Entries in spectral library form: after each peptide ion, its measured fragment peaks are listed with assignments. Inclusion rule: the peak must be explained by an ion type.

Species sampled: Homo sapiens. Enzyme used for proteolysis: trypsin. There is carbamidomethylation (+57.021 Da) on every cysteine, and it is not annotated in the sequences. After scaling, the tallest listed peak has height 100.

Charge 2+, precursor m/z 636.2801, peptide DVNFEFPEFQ
227.103 8 int PE
294.143 30 y2
329.142 41 b3
374.170 21 int EFP
424.182 9 int FEF
476.211 22 b4
502.226 9 y4-H2O
520.238 100 y4
538.230 10 int NFEF
588.231 6 b5-NH3
605.257 17 b5
667.309 35 y5
724.328 6 a6
735.308 7 b6-NH3
752.323 21 b6
961.391 8 b8-NH3
1125.494 8 b9
Est. probability: 99%

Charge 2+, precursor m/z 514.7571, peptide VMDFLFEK
203.119 3 a2
219.081 5 int MD-CO
247.073 4 int MD
276.156 12 y2
376.184 34 int DFL
394.143 11 int MDF
408.226 6 int FLF
423.221 38 y3
507.229 9 int MDFL
536.308 20 y4
683.376 47 y5
798.404 100 y6
912.421 3 y7-NH3
929.447 67 y7
Est. probability: 99%